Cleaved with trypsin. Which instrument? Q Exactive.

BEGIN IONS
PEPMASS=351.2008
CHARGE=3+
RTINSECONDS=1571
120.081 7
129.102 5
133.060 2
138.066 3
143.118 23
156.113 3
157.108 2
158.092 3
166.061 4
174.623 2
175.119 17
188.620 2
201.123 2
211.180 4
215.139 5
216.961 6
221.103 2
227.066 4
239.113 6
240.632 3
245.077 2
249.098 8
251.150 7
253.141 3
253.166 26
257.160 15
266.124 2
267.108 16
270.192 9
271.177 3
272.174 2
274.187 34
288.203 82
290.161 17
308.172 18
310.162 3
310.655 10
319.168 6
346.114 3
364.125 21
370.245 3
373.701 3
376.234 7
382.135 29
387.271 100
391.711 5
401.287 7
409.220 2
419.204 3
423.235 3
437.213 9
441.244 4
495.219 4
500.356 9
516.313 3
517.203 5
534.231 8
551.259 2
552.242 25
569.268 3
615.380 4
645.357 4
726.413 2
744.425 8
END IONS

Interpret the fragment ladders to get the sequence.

With a charge of 3+, the precursor at m/z 351.2008 amounts to 1050.581 Da as a neutral molecule.

We read the y series from the C-terminus, starting from water plus a proton (19.018):
y1 175.119: +156.101 = R
y2 288.203: +113.084 = L/I
y3 401.287: +113.084 = L/I
y4 500.356: +99.069 = V
y5 615.380: +115.024 = D
y6 744.425: +129.045 = E
The last y ion falls 307.16 short of MH+, which corresponds to a stretch that the mass alone does not identify

b ions: N-terminus first, starting mass one proton (1.007):
b ion 308.172: +307.165 = a stretch that the mass alone does not identify
b ion 437.213: +129.041 = E
b ion 552.242: +115.029 = D

Putting the steps together: <307.165>EDVLLR. This is not a full sequence. Any L could be I.

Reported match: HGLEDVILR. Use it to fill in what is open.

- HGL: calculated 307.164, observed 307.165
Total: 1050.582 Da calculated, 1050.581 Da from the precursor.

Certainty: 0.99
Annotated peaks:
157.108,y1-H2O
158.092,y1-NH3
175.119,y1
270.192,y2-H2O
271.177,y2-NH3
288.203,y2
290.161,b3-H2O
308.172,b3
401.287,y3
409.220,a4
419.204,b4-H2O
437.213,b4
500.356,y4
534.231,b5-H2O
552.242,b5
615.380,y5
726.413,y6-H2O
744.425,y6